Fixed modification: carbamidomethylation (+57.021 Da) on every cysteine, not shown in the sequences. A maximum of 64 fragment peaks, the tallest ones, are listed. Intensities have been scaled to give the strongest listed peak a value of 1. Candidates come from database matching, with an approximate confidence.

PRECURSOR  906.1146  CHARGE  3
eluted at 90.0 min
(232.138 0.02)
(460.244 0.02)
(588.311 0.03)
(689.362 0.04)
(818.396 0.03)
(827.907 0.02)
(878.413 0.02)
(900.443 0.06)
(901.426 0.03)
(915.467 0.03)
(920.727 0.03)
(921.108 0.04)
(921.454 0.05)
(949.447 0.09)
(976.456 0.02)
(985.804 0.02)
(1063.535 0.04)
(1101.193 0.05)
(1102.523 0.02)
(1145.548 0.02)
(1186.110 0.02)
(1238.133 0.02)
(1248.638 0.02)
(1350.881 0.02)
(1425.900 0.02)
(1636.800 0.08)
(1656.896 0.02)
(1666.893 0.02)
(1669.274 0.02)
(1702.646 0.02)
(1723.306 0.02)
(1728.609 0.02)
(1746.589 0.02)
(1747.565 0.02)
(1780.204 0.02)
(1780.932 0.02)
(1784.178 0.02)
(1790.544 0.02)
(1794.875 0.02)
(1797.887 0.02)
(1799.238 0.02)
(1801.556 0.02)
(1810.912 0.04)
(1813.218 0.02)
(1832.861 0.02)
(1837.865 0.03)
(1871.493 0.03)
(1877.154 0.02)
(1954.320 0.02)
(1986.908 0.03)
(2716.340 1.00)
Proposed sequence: EIPTVENIQDTVESVLMETQIDGR - 0.90
PTMs: none
Mass error: -2.0 ppm
Backbone bonds with an ion: 7 of 23
Neutral mass: 2715.322 Da
Order not shown by the fragments: E1-E13, S14-L16, I21-D22, G23-R24
Fragment assignments:
232.138,y2 +GR
460.244,y4 +ID
588.311,y5 +Q
689.362,y6 +T
818.396,y7 +E
949.447,y8 +M
1248.638,y11 +SVL
1636.800,b15-H2O
900.443,prec-NH3^3+
2716.340,prec

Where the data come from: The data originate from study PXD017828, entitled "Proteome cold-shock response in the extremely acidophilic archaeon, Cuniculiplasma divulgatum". Species sampled: Cuniculiplasma divulgatum. Conditions of this sample: strain: S5 (JCM 30642T); material: cells; medium: modified DSMZ medium 88. The protease used was trypsin.